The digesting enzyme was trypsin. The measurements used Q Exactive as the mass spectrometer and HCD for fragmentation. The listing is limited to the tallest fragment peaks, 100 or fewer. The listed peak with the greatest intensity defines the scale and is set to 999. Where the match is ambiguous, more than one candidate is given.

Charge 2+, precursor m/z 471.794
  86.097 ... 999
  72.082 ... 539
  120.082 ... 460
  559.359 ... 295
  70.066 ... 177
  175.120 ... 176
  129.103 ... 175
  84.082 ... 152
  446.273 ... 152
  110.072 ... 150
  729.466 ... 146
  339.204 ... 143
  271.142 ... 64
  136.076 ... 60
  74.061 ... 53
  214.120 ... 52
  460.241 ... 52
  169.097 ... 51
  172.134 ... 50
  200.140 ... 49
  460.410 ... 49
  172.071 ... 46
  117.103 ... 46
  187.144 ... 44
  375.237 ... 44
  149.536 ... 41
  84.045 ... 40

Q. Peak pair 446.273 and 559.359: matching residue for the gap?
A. Spacing 113.086 -> leucine or isoleucine (L/I), residue mass 113.084.

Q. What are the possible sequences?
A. VNGILAVTR [0.99]

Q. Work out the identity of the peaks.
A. {"72.08": "immonium V", "74.06": "immonium T", "86.10": "immonium L/I", "172.07": "internal NG", "175.12": "y1", "214.12": "b2", "271.14": "b3", "375.24": "y3", "446.27": "y4", "559.36": "y5", "729.47": "y7"}

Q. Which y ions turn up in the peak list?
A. y1, y3, y4, y5 and y7.